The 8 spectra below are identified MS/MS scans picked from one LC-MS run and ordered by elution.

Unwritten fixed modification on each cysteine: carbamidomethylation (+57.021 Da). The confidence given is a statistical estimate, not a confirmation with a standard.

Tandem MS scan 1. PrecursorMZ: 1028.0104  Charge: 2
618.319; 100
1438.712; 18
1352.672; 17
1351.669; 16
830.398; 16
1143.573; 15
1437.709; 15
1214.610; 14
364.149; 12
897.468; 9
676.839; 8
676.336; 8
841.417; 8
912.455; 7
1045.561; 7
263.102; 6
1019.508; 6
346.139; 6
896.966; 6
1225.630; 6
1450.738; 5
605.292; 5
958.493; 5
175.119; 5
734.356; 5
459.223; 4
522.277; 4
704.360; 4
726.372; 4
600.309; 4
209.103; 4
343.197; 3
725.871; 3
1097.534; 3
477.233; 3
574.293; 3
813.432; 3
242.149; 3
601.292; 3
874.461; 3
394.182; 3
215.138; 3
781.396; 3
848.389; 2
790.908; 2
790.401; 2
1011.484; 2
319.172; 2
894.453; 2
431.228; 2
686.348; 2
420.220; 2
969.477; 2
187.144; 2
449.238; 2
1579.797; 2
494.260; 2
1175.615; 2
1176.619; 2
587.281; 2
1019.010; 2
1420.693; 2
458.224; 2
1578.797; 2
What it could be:
- FDTLQVHAGQKPDPTTGSR: probable
Molecular formula: C88H139N27O30 | Matched intensity: 90% | Source protein: O-acetylhomoserine/O-acetylserine sulfhydrylase (Cthe_1842, A3DGI4)
Marked peaks:
618.319; 100 y6
1438.712; 18 b13+i
1352.672; 17 y13+i
1351.669; 16 y13
830.398; 16 y8
1143.573; 15 y11
1437.709; 15 b13
1214.610; 14 y12
364.149; 12 b3
897.468; 9 y17²⁺+i
676.839; 8 y13²⁺+i
676.336; 8 y13²⁺
841.417; 8 b7
912.455; 7 b8
1045.561; 7 ?
263.102; 6 b2
1019.508; 6 precursor-NH3²⁺
346.139; 6 b3-H2O
896.966; 6 y17²⁺
1225.630; 6 b11
1450.738; 5 y14
605.292; 5 b5
958.493; 5 y9
175.119; 5 y1
734.356; 5 ?
459.223; 4 b4-H2O
522.277; 4 ?
704.360; 4 b6
726.372; 4 y14²⁺+i
600.309; 4 y6-H2O
209.103; 4 HA internal
343.197; 3 TLQ internal
725.871; 3 y14²⁺
1097.534; 3 b10
477.233; 3 b4
574.293; 3 ?
813.432; 3 ?
242.149; 3 LQ internal
601.292; 3 y6-NH3
874.461; 3 ?
394.182; 3 HAGQ internal
215.138; 3 TL internal
781.396; 3 ?
848.389; 2 ?
790.908; 2 ?
790.401; 2 ?
1011.484; 2 ?
319.172; 2 y3
894.453; 2 b8-H2O
431.228; 2 ?
686.348; 2 b6-H2O
420.220; 2 y4
969.477; 2 b9
187.144; 2 TL-CO internal
449.238; 2 a4
1579.797; 2 y15+i
494.260; 2 ?
1175.615; 2 ?
1176.619; 2 ?
587.281; 2 b5-H2O
1019.010; 2 precursor-H2O²⁺
1420.693; 2 b13-NH3
458.224; 2 DTLQ internal
1578.797; 2 y15

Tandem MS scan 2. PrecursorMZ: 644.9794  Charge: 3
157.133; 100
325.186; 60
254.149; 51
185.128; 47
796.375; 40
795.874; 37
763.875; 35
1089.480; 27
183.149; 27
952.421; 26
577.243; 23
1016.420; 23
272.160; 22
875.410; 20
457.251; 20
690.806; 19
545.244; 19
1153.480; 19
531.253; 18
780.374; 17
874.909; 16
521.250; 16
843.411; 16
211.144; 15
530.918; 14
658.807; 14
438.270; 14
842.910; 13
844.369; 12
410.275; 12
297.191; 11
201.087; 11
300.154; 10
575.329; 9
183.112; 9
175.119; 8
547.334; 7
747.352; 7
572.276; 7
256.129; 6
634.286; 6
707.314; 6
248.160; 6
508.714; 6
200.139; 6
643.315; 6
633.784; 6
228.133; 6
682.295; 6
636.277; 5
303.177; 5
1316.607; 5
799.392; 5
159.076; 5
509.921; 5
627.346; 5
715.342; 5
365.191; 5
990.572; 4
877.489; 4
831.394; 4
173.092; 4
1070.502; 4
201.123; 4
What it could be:
- ALSAPINIHGDHADAM[+15.9949]GAR: probable
Molecular formula: C80H129N27O27S | Matched intensity: 88% | Source protein: Pyruvate synthase subunit PorA (Pyruvate oxidoreductasealpha chain) (POR) (Pyruvic-ferredoxin oxidoreductase subunit alpha) (COPRO5265_1197, B5Y9Q8)
Marked peaks:
157.133; 100 a2
325.186; 60 b4-H2O
254.149; 51 b3-H2O
185.128; 47 b2
796.375; 40 y15²⁺+i
795.874; 37 y15²⁺
763.875; 35 y15-CH4SO²⁺
1089.480; 27 y11-CH4SO
183.149; 27 PI-CO internal
952.421; 26 y10-CH4SO
577.243; 23 y11²⁺
1016.420; 23 y10
272.160; 22 b3
875.410; 20 y17²⁺+i
457.251; 20 y5-CH4SO
690.806; 19 y13²⁺
545.244; 19 y11-CH4SO²⁺
1153.480; 19 y11
531.253; 18 ?
780.374; 17 y8-CH4SO
874.909; 16 y17²⁺
521.250; 16 y5
843.411; 16 y17-CH4SO²⁺+i
211.144; 15 PI internal
530.918; 14 ?
658.807; 14 y13-CH4SO²⁺
438.270; 14 PINI internal
842.910; 13 y17-CH4SO²⁺
844.369; 12 y8
410.275; 12 ?
297.191; 11 ?
201.087; 11 ?
300.154; 10 ?
575.329; 9 PINIH internal
183.112; 9 LS-H2O internal
175.119; 8 y1
547.334; 7 ?
747.352; 7 y14²⁺
572.276; 7 y6-CH4SO
256.129; 6 SAP internal
634.286; 6 y12²⁺+i
707.314; 6 y7
248.160; 6 ?
508.714; 6 y10²⁺
200.139; 6 IN-CO internal
643.315; 6 y7-CH4SO
633.784; 6 y12²⁺
228.133; 6 IN internal
682.295; 6 y13-NH3²⁺
636.277; 5 y6
303.177; 5 y3
1316.607; 5 y13-CH4SO
799.392; 5 y16-CH4SO²⁺
159.076; 5 SA internal
509.921; 5 ?
627.346; 5 ?
715.342; 5 ?
365.191; 5 NIH internal
990.572; 4 ?
877.489; 4 ?
831.394; 4 y16²⁺
173.092; 4 ?
1070.502; 4 ?
201.123; 4 LS internal

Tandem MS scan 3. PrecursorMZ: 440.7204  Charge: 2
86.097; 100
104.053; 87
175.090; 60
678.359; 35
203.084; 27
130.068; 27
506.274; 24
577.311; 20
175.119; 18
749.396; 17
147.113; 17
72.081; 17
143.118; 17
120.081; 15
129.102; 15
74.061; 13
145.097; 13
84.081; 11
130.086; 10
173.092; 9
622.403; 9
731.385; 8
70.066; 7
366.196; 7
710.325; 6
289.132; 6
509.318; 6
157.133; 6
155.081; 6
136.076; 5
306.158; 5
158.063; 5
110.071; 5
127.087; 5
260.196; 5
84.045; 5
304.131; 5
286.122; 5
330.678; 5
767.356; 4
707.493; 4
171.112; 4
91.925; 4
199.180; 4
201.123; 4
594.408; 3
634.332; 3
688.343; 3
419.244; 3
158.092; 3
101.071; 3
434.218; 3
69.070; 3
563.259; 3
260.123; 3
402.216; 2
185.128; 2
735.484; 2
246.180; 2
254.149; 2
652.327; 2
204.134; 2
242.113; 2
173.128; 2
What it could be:
- MATASLMR: secure
Molecular formula: C35H65N11O11S2 | Matched intensity: 66% | Source protein: Dihydroorotase (COPRO5265_0356, B5Y7H5)
Marked peaks:
86.097; 100 L/I immonium
104.053; 87 M immonium
175.090; 60 a2
678.359; 35 y6
203.084; 27 b2
130.068; 27 ?
506.274; 24 y4
577.311; 20 y5
175.119; 18 y1
749.396; 17 y7
147.113; 17 ?
72.081; 17 ?
143.118; 17 ?
120.081; 15 ?
129.102; 15 ?
74.061; 13 T immonium
145.097; 13 AT-CO internal
84.081; 11 ?
130.086; 10 ?
173.092; 9 AT internal
622.403; 9 ?
731.385; 8 y7-H2O
70.066; 7 ?
366.196; 7 y7-H2O²⁺
710.325; 6 ?
289.132; 6 y2-NH3
509.318; 6 ?
157.133; 6 ?
155.081; 6 AT-H2O internal
136.076; 5 ?
306.158; 5 y2
158.063; 5 ?
110.071; 5 ?
127.087; 5 ?
260.196; 5 ?
84.045; 5 ?
304.131; 5 b3
286.122; 5 b3-H2O
330.678; 5 y6-H2O²⁺
767.356; 4 ?
707.493; 4 ?
171.112; 4 ?
91.925; 4 ?
199.180; 4 ?
201.123; 4 SL internal
594.408; 3 ?
634.332; 3 ?
688.343; 3 ?
419.244; 3 y3
158.092; 3 y1-NH3
101.071; 3 ?
434.218; 3 ?
69.070; 3 ?
563.259; 3 ?
260.123; 3 TAS internal
402.216; 2 y3-NH3
185.128; 2 ?
735.484; 2 ?
246.180; 2 ?
254.149; 2 ?
652.327; 2 ?
204.134; 2 ?
242.113; 2 TAS-H2O internal
173.128; 2 SL-CO internal

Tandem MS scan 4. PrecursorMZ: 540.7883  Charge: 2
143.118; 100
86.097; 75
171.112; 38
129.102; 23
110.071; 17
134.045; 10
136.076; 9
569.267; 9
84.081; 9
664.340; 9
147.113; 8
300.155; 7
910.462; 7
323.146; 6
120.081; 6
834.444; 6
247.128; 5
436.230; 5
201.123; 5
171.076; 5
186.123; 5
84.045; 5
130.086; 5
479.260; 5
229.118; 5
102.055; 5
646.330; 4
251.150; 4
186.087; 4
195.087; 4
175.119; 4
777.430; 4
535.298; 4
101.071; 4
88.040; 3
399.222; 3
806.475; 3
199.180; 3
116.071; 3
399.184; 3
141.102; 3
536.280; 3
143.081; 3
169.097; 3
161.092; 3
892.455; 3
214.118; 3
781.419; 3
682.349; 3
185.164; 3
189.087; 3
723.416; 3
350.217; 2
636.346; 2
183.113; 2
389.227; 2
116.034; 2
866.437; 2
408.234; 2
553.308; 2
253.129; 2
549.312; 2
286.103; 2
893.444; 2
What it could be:
- AVEVIHGQID: secure
Molecular formula: C47H77N13O16 | Matched intensity: 70% | Source protein: Carboxyl-terminal protease (Cthe_1857, A3DGJ9)
Marked peaks:
143.118; 100 a2
86.097; 75 L/I immonium
171.112; 38 b2
129.102; 23 ?
110.071; 17 H immonium
134.045; 10 y1
136.076; 9 ?
569.267; 9 y5
84.081; 9 ?
664.340; 9 y6-H2O
147.113; 8 ?
300.155; 7 b3
910.462; 7 y8
323.146; 6 HGQ internal
120.081; 6 ?
834.444; 6 b8
247.128; 5 y2
436.230; 5 IHGQ internal
201.123; 5 ?
171.076; 5 ?
186.123; 5 ?
84.045; 5 E-H2O immonium
130.086; 5 ?
479.260; 5 EVIH internal
229.118; 5 y2-H2O
102.055; 5 E immonium
646.330; 4 ?
251.150; 4 IH internal
186.087; 4 GQ internal
195.087; 4 HG internal
175.119; 4 ?
777.430; 4 ?
535.298; 4 ?
101.071; 4 Q immonium
88.040; 3 D immonium
399.222; 3 b4
806.475; 3 ?
199.180; 3 ?
116.071; 3 ?
399.184; 3 ?
141.102; 3 ?
536.280; 3 ?
143.081; 3 ?
169.097; 3 ?
161.092; 3 ?
892.455; 3 y8-H2O
214.118; 3 ?
781.419; 3 y7
682.349; 3 y6
185.164; 3 ?
189.087; 3 ?
723.416; 3 ?
350.217; 2 VIH internal
636.346; 2 ?
183.113; 2 ?
389.227; 2 ?
116.034; 2 y1-H2O
866.437; 2 ?
408.234; 2 ?
553.308; 2 ?
253.129; 2 ?
549.312; 2 ?
286.103; 2 ?
893.444; 2 ?

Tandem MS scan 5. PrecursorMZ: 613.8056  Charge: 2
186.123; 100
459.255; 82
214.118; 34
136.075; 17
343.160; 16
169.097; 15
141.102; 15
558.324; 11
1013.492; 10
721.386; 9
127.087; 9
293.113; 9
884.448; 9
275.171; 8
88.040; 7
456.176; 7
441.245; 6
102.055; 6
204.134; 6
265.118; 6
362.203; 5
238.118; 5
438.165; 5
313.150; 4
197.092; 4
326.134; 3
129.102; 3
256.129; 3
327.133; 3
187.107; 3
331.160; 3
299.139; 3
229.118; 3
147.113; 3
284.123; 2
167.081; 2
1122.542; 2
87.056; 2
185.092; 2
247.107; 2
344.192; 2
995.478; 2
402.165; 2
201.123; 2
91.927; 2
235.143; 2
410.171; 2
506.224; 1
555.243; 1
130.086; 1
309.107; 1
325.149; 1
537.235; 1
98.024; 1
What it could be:
- NVEYYVPSAGK: secure
Molecular formula: C56H83N13O18 | Matched intensity: 86% | Source protein: Isocitrate dehydrogenase [NADP] (Cthe_0285, A3DC45)
Marked peaks:
186.123; 100 a2
459.255; 82 y5
214.118; 34 b2
136.075; 17 Y immonium
343.160; 16 b3
169.097; 15 ?
141.102; 15 ?
558.324; 11 y6
1013.492; 10 y9
721.386; 9 y7
127.087; 9 ?
293.113; 9 EY internal
884.448; 9 y8
275.171; 8 y3
88.040; 7 ?
456.176; 7 EYY internal
441.245; 6 y5-H2O
102.055; 6 E immonium
204.134; 6 y2
265.118; 6 EY-CO internal
362.203; 5 y4
238.118; 5 PSA-H2O internal
438.165; 5 EYY-H2O internal
313.150; 4 PSAG internal
197.092; 4 b2-NH3
326.134; 3 b3-NH3
129.102; 3 y1-H2O
256.129; 3 PSA internal
327.133; 3 YY internal
187.107; 3 y2-NH3
331.160; 3 ?
299.139; 3 YY-CO internal
229.118; 3 VE internal
147.113; 3 y1
284.123; 2 ?
167.081; 2 PS-H2O internal
1122.542; 2 ?
87.056; 2 a1
185.092; 2 PS internal
247.107; 2 ?
344.192; 2 y4-H2O
995.478; 2 y9-H2O
402.165; 2 ?
201.123; 2 VE-CO internal
91.927; 2 ?
235.143; 2 ?
410.171; 2 ?
506.224; 1 b4
555.243; 1 VEYY internal
130.086; 1 y1-NH3
309.107; 1 ?
325.149; 1 b3-H2O
537.235; 1 ?
98.024; 1 ?

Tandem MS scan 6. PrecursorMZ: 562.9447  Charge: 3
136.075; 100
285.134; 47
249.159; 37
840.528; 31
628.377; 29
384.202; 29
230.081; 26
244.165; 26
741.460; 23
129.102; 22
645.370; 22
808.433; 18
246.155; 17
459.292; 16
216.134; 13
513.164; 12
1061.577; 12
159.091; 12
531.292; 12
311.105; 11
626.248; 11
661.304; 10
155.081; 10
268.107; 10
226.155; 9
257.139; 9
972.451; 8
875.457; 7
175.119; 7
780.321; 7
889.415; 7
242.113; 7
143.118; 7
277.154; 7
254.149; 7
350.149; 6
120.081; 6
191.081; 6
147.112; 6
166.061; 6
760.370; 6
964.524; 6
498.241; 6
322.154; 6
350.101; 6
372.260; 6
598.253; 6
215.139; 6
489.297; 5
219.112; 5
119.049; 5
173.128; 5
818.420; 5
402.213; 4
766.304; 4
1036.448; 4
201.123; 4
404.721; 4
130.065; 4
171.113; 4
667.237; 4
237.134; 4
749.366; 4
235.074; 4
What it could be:
- YM[+15.9949]SDIPGVYWSKPK: secure
Molecular formula: C79H115N17O22S | Matched intensity: 46% | Source protein: Aminotransferase, class I (COPRO5265_0556, B5Y814)
Marked peaks:
136.075; 100 Y immonium
285.134; 47 ?
249.159; 37 ?
840.528; 31 ?
628.377; 29 ?
384.202; 29 WSK-H2O internal
230.081; 26 ?
244.165; 26 y2
741.460; 23 ?
129.102; 22 y1-H2O
645.370; 22 y5
808.433; 18 y6
246.155; 17 ?
459.292; 16 y4
216.134; 13 ?
513.164; 12 b4
1061.577; 12 y9
159.091; 12 W immonium
531.292; 12 y9²⁺
311.105; 11 b2
626.248; 11 b5
661.304; 10 ?
155.081; 10 ?
268.107; 10 ?
226.155; 9 y2-H2O
257.139; 9 ?
972.451; 8 ?
875.457; 7 ?
175.119; 7 ?
780.321; 7 b7
889.415; 7 ?
242.113; 7 ?
143.118; 7 ?
277.154; 7 ?
254.149; 7 PGV internal
350.149; 6 ?
120.081; 6 ?
191.081; 6 ?
147.112; 6 y1
166.061; 6 ?
760.370; 6 ?
964.524; 6 y8
498.241; 6 ?
322.154; 6 ?
350.101; 6 M[+15.9949]SD internal
372.260; 6 y3
598.253; 6 a5
215.139; 6 ?
489.297; 5 ?
219.112; 5 ?
119.049; 5 ?
173.128; 5 ?
818.420; 5 ?
402.213; 4 WSK internal
766.304; 4 ?
1036.448; 4 ?
201.123; 4 ?
404.721; 4 y6²⁺
130.065; 4 ?
171.113; 4 ?
667.237; 4 ?
237.134; 4 ?
749.366; 4 ?
235.074; 4 ?
Probable second peptide in the scan: YIATSIM[+15.9949]EVYHDAR [z=3] - y1 = 175.12, y2 = 246.16, b2 = 277.15, y4 = 498.24, y5 = 661.30, y6 = 760.37, y7 = 889.42, y8 = 1036.45

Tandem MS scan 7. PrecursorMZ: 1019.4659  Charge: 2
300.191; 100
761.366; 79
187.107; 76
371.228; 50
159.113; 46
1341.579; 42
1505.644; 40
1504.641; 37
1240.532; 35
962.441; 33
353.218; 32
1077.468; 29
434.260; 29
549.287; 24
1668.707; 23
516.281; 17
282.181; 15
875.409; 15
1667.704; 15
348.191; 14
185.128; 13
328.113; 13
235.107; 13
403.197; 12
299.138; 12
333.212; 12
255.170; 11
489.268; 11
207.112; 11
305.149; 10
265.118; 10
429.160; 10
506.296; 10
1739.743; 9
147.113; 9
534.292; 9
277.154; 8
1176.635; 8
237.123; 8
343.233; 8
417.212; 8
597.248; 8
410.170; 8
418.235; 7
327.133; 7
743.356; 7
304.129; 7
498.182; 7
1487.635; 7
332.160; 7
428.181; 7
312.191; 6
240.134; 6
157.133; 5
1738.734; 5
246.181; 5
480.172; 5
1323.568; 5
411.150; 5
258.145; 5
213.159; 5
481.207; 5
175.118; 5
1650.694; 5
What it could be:
- SVLAYYTYDSNPDDTSVK: secure
Molecular formula: C90H132N20O34 | Matched intensity: 87% | Source protein: Citrate synthase (Cthe_3027, A3DJU4)
Marked peaks:
300.191; 100 b3
761.366; 79 y7
187.107; 76 b2
371.228; 50 b4
159.113; 46 a2
1341.579; 42 y12
1505.644; 40 y13+i
1504.641; 37 y13
1240.532; 35 y11
962.441; 33 y9
353.218; 32 b4-H2O
1077.468; 29 y10
434.260; 29 y4
549.287; 24 y5
1668.707; 23 y14+i
516.281; 17 b5-H2O
282.181; 15 b3-H2O
875.409; 15 y8
1667.704; 15 y14
348.191; 14 LAY internal
185.128; 13 LA internal
328.113; 13 PDD internal
235.107; 13 AY internal
403.197; 12 ?
299.138; 12 YY-CO internal
333.212; 12 y3
255.170; 11 ?
489.268; 11 ?
207.112; 11 AY-CO internal
305.149; 10 ?
265.118; 10 YT internal
429.160; 10 PDDT internal
506.296; 10 a5
1739.743; 9 y15+i
147.113; 9 y1
534.292; 9 b5
277.154; 8 ?
1176.635; 8 ?
237.123; 8 YT-CO internal
343.233; 8 a4
417.212; 8 ?
597.248; 8 ?
410.170; 8 YYT-H2O internal
418.235; 7 ?
327.133; 7 YY internal
743.356; 7 y7-H2O
304.129; 7 ?
498.182; 7 ?
1487.635; 7 ?
332.160; 7 ?
428.181; 7 YYT internal
312.191; 6 ?
240.134; 6 ?
157.133; 5 LA-CO internal
1738.734; 5 y15
246.181; 5 y2
480.172; 5 YDSN internal
1323.568; 5 y12-H2O
411.150; 5 ?
258.145; 5 ?
213.159; 5 VL internal
481.207; 5 ?
175.118; 5 ?
1650.694; 5 ?

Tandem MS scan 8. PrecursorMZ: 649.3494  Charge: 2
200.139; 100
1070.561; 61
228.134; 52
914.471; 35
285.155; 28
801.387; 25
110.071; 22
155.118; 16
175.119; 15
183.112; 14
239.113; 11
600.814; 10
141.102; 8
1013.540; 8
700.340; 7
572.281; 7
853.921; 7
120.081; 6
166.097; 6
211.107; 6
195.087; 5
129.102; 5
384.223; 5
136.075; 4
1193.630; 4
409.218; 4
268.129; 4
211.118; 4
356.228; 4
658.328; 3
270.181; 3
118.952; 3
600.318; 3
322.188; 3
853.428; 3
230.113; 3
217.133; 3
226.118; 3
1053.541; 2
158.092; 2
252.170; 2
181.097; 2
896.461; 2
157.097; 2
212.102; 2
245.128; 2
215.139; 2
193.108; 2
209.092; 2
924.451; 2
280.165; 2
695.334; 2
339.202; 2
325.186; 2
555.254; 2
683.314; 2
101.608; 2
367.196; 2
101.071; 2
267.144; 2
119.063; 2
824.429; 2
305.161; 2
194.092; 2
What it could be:
- NIGVLTQYSFR: secure
Molecular formula: C59H92N16O17 | Matched intensity: 73% | Source protein: Glucose-1-phosphate adenylyltransferase, GlgD subunit (Cthe_3167, A3DK83)
Marked peaks:
200.139; 100 a2
1070.561; 61 y9
228.134; 52 b2
914.471; 35 y7
285.155; 28 b3
801.387; 25 y6
110.071; 22 ?
155.118; 16 ?
175.119; 15 y1
183.112; 14 ?
239.113; 11 ?
600.814; 10 ?
141.102; 8 ?
1013.540; 8 y8
700.340; 7 y5
572.281; 7 y4
853.921; 7 ?
120.081; 6 F immonium
166.097; 6 ?
211.107; 6 b2-NH3
195.087; 5 ?
129.102; 5 GV-CO internal
384.223; 5 b4
136.075; 4 Y immonium
1193.630; 4 ?
409.218; 4 y3
268.129; 4 b3-NH3
211.118; 4 ?
356.228; 4 a4
658.328; 3 ?
270.181; 3 IGV internal
118.952; 3 ?
600.318; 3 ?
322.188; 3 y2
853.428; 3 ?
230.113; 3 TQ internal
217.133; 3 ?
226.118; 3 ?
1053.541; 2 y9-NH3
158.092; 2 y1-NH3
252.170; 2 ?
181.097; 2 ?
896.461; 2 y7-H2O
157.097; 2 GV internal
212.102; 2 TQ-H2O internal
245.128; 2 ?
215.139; 2 LT internal
193.108; 2 ?
209.092; 2 ?
924.451; 2 ?
280.165; 2 ?
695.334; 2 ?
339.202; 2 ?
325.186; 2 ?
555.254; 2 y4-NH3
683.314; 2 y5-NH3
101.608; 2 ?
367.196; 2 b4-NH3
101.071; 2 Q immonium
267.144; 2 b3-H2O
119.063; 2 ?
824.429; 2 ?
305.161; 2 y2-NH3
194.092; 2 ?

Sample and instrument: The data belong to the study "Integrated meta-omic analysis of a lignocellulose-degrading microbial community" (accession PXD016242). The sample: organism: SEM1b microbial consortium (Ruminiclostridium thermocellum, Coprothermobacter proteolyticus, Methanothermobacter thermautotrophicus and others); material: cells from culture; medium: spruce cellulose medium; time: 18 h. The protease here was trypsin. Note that the data were acquired on Q Exactive with HCD fragmentation.